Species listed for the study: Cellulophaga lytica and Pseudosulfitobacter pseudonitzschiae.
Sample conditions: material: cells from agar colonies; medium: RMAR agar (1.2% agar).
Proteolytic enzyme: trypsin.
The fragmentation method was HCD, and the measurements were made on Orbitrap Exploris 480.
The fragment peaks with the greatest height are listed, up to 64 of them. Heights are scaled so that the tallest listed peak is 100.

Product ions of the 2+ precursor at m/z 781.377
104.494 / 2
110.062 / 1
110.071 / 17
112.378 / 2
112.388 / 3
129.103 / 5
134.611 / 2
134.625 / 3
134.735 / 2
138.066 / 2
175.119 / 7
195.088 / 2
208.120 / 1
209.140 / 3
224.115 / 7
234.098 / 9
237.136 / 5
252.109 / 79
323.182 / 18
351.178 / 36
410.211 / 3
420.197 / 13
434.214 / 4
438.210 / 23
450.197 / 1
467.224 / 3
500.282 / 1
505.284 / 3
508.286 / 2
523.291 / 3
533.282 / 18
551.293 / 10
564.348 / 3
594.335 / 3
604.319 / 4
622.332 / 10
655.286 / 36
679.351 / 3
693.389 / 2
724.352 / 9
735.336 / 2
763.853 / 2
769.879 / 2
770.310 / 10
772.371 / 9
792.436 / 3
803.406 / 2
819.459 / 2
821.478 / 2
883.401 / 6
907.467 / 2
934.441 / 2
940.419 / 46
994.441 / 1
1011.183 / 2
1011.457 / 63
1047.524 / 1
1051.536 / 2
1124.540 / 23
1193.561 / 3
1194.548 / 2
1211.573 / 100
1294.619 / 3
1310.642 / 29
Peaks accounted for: 175.12: y1 +R, 467.22: y3 +YE, 655.29: y5 +GM, 770.31: y6 +D, 883.40: y7 +I, 940.42: y8 +G, 1011.46: y9 +A, 1124.54: y10 +I, 1211.57: y11 +S, 1310.64: y12 +V, 724.35: y13++ +H, 252.11: b3 +GGH, 351.18: b4 +V, 438.21: b5 +S, 551.29: b6 +I, 622.33: b7 +A, 679.35: b8 +G, 792.44: b9 +I, 907.47: b10 +D, 450.20: y3-NH3, 1193.56: y11-H2O, 1194.55: y11-NH3, 234.10: b3-H2O, 420.20: b5-H2O, 533.28: b6-H2O, 604.32: b7-H2O, 224.12: a3, 323.18: a4, 594.34: a7, 772.37: precursor-H2O++, 195.09: internal-GH, 209.14: internal-HV-CO, 237.14: internal-HV, 110.07: imm H
Best hit: GGHVSIAGIDGMYER
Match confidence: 99%
PTMs: none
Chemical formula: C66H104N20O22S
Intensity explained: 90%
Bonds covered: 11 of 14
From protein: Aminotransferase (Celly_0638, F0RB71)
Neutral mass: 1560.739 Da
Order not fixed by the main ion series: G11-M12, Y13-E14
Likely also present: KTMTNNIMINEDDKEILYR, charge 3, m/z 781.06; its peaks: 564.35: y4, 693.39: y5, 803.41: b7, 1051.54: y8, 1294.62: y10